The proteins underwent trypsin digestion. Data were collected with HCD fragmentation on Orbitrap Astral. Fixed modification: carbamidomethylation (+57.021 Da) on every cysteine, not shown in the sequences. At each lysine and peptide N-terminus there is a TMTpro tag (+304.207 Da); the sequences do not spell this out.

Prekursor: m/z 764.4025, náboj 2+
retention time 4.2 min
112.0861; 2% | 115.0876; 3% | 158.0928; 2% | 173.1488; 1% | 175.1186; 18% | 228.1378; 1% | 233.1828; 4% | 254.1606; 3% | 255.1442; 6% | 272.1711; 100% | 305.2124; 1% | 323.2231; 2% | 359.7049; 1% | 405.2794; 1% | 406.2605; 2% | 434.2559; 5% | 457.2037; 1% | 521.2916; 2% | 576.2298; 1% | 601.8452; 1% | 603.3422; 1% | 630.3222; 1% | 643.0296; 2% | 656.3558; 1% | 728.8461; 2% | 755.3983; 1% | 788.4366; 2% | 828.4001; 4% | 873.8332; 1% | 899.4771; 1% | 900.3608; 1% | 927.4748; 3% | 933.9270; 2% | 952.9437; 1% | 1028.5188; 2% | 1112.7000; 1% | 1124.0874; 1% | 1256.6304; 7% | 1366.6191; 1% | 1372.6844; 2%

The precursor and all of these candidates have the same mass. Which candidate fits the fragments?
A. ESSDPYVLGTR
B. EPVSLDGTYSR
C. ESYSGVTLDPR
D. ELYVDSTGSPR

Answer: C

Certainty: 99%
Peak identities: {"imm(R-NH3)": 112.0861, "y1-NH3": 158.0928, "y1": 175.1186, "y2-H2O": 254.1606, "y2-NH3": 255.1442, "y2": 272.1711, "cleaved tag": 305.2124, "a1": 406.2605, "b1": 434.2559, "b2": 521.2916, "a3": 656.3558, "prec-H2O++": 755.3983, "b5": 828.4001, "a6": 899.4771, "b6": 927.4748, "b7": 1028.5188, "b9": 1256.6304}